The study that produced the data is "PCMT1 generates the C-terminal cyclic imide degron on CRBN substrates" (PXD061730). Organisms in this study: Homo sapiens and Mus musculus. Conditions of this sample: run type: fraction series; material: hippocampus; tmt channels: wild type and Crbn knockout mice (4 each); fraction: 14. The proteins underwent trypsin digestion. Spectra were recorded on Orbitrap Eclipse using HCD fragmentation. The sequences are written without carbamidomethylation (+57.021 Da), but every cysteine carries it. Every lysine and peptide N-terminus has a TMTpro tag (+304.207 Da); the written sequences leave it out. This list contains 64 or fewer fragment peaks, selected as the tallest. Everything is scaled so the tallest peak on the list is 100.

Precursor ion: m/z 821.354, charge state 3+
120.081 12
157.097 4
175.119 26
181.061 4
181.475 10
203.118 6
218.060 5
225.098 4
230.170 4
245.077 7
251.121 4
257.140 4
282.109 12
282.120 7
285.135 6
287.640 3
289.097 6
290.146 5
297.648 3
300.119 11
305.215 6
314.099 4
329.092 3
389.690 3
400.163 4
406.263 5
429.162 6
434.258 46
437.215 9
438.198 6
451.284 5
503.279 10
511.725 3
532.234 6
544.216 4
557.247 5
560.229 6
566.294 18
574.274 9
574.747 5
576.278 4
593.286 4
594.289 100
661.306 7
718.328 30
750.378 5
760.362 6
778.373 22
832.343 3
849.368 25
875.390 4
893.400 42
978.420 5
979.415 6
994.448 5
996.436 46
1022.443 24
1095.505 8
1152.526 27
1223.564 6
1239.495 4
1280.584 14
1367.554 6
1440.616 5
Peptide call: ECPSDECGAGVFMGSHFDR
Conf.: almost certain
Also possible: -
Modified residues: only the fixed ones
Molecular formula: C96[13C]7H153N27[15N]2O35S3
Intensity explained: 87%
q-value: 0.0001
Taxon: Mus musculus
Measured neutral mass: 2461.040 Da
Order not fixed by the main ion series: P3-S4
Labelled peaks: 175.12 is y1, 290.15 is y2, 437.22 is y3, 574.27 is y4, 287.64 is y4^2, 661.31 is y5, 718.33 is y6, 849.37 is y7, 996.44 is y8, 1095.51 is y9, 1152.53 is y10, 1223.56 is y11, 1280.58 is y12, 1440.62 is y13, 434.26 is b1, 594.29 is b2, 778.37 is b4, 893.40 is b5, 1022.44 is b6, 1239.50 is b8, 1367.55 is b10, 557.25 is y4-NH3, 832.34 is y7-NH3, 978.42 is y8-H2O, 979.42 is y8-NH3, 576.28 is b2-H2O, 760.36 is b4-H2O, 875.39 is b5-H2O, 406.26 is a1, 566.29 is a2, 750.38 is a4, 994.45 is a6, 157.10 is int. GV, 218.06 is int. CG, 225.10 is int. SH, 245.08 is int. DE, 257.14 is int. HF-CO, 282.11 is int. PSD-H2O, 282.12 is int. GSH, 285.14 is int. HF, 289.10 is int. CGA, 300.12 is int. PSD, 400.16 is int. HFD, 429.16 is int. PSDE, 120.08 is imm(F), 305.22 is cleaved tag